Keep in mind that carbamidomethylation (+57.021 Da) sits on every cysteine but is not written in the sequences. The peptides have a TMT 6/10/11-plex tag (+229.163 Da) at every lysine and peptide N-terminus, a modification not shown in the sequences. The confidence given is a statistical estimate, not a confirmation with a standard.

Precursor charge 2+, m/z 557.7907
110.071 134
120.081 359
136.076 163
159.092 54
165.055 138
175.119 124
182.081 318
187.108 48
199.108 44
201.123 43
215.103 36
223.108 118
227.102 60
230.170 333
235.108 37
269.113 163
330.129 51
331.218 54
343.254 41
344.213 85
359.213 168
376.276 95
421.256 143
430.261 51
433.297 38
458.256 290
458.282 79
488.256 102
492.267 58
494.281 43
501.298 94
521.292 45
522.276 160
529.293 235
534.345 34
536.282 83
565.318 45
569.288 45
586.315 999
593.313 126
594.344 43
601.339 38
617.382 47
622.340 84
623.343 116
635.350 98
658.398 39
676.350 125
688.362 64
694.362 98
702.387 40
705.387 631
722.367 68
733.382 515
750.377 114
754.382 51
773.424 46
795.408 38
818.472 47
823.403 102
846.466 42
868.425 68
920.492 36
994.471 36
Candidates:
  NNAGFLSY	0.99
Chemical formula: C48[13C]4H76N11[15N]O15
Intensity explained: 56%
Cleavages seen: 7 of 7
Termini: one end was not made by the enzyme
Fragment matches: 182.081 (y1 +Y) | 269.113 (y2 +S) | 344.213 (b1 +N) | 458.256 (b2 +N) | 529.293 (b3 +A) | 586.315 (b4 +G) | 733.382 (b5 +F) | 846.466 (b6 +L) | 569.288 (b4-NH3) | 430.261 (a2) | 501.298 (a3) | 705.387 (a5) | 818.472 (a6) | 201.123 (internal-LS) | 120.081 (immonium F) | 136.076 (immonium Y) | 230.170 (cleaved tag)

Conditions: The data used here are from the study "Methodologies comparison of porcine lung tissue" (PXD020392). The origin of the sample is Sus scrofa domesticus. Experimental condition: material: lung tissue; tmt mix: control and hydrogen sulfide inhalation lung samples; fraction: fraction 4. Proteolysis: trypsin. Fragmentation: HCD; instrument: Orbitrap Fusion Lumos.